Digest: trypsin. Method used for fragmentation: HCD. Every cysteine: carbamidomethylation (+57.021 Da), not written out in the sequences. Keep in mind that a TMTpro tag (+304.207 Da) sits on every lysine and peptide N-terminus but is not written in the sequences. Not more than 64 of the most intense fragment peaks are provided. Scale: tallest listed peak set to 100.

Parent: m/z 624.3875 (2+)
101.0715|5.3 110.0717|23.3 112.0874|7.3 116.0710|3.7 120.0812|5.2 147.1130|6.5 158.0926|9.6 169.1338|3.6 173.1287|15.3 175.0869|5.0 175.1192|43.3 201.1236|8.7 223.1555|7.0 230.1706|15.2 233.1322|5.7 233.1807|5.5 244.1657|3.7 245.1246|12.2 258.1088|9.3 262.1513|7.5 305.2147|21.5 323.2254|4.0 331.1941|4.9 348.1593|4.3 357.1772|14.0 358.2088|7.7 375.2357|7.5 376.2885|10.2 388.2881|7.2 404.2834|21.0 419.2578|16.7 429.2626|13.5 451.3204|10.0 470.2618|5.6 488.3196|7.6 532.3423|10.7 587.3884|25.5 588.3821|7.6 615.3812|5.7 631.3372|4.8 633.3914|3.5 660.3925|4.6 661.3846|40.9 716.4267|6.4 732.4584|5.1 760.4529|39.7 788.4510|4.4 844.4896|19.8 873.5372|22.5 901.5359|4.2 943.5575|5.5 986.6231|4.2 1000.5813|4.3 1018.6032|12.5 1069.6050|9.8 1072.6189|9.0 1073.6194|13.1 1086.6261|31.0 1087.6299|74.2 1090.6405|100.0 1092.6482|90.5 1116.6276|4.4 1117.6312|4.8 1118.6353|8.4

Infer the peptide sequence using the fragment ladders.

Precursor: m/z 624.3875; charge: 2+; neutral mass: 1246.760 Da.

Here is the y series, read from the C-terminus and starting from water plus a proton (19.018):
y1 175.1192: +156.1014 = R
y2 262.1513: +87.0321 = S
y3 375.2357: +113.0844 = L/I
y4 488.3196: +113.0839 = L/I
y5 587.3884: +99.0688 = V
y6 716.4267: +129.0383 = E
y7 844.4896: +128.0629 = Q
Step from the final y ion to the whole peptide (MH+): 403.28 = V with the terminal +304.21

b fragments, read from the N-terminus, starting with one proton (1.007):
b1 404.2834: +403.2761 = V with the terminal +304.21
b2 532.3423: +128.0589 = Q
b3 661.3846: +129.0423 = E
b4 760.4529: +99.0683 = V
b5 873.5372: +113.0843 = L/I
b6 986.6231: +113.0859 = L/I
End of the b ladder to MH+ - H2O: 243.13 = possibly R + S (order not shown)

The peptide assignment is VQEVILSR, for which the calculated mass is 1246.757 Da. The ladders do not distinguish L from I.

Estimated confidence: 0.99
Ion assignments: 175.1192 y1; 661.3846 b3; 760.4529 b4; 587.3884 y5; 873.5372 b5; 305.2147 intact tag; 404.2834 b1; 844.4896 y7; 357.1772 QEV internal; 245.1246 y2-NH3; 532.3423 b2; 376.2885 a1; 158.0926 y1-NH3; 358.2088 y3-NH3; 488.3196 y4; 375.2357 y3; 262.1513 y2; 112.0874 imm R-NH3; 716.4267 y6; 615.3812 p-H2O 2+; 470.2618 QEVI internal; 101.0715 imm Q; 732.4584 a4; 986.6231 b6; 633.3914 a3